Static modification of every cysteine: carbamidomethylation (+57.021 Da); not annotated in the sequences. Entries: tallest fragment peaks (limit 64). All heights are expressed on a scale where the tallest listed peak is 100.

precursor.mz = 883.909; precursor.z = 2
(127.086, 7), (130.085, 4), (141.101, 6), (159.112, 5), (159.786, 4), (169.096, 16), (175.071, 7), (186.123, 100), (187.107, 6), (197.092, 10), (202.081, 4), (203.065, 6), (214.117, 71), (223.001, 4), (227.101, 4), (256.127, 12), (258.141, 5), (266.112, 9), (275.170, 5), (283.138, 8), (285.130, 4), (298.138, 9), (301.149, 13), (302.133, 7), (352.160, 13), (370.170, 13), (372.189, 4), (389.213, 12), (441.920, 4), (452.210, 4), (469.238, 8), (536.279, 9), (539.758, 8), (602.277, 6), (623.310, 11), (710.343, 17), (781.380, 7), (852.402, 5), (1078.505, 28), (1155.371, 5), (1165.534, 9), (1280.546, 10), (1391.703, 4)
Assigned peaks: 130.085 is y1-NH3, 159.112 is int. VS-CO, 169.096 is int. VS-H2O, 175.071 is int. SS, 186.123 is a2, 187.107 is int. VS, 197.092 is b2-NH3, 203.065 is int. DS, 214.117 is b2, 227.101 is int. PE, 258.141 is y2-NH3, 275.170 is y2, 283.138 is b3-H2O, 298.138 is int. PEA, 301.149 is b3, 302.133 is int. SVD, 370.170 is b4-H2O, 372.189 is y3-NH3, 389.213 is y3, 469.238 is b5-H2O, 536.279 is y4, 539.758 is y10(2+), 602.277 is b6, 623.310 is y5, 710.343 is y6, 781.380 is y7, 1078.505 is y10, 1165.534 is y11
Peptide call: NVSSVDSPEAASSFNQK
How sure: 0.99
PTMs: none
Formula: C73H115N21O30
Bond coverage: 10 of 16
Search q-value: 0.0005
Neutral mass: 1765.803 Da

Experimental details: The digesting enzyme was trypsin. Spectra were acquired by HCD fragmentation; the instrument was Q Exactive.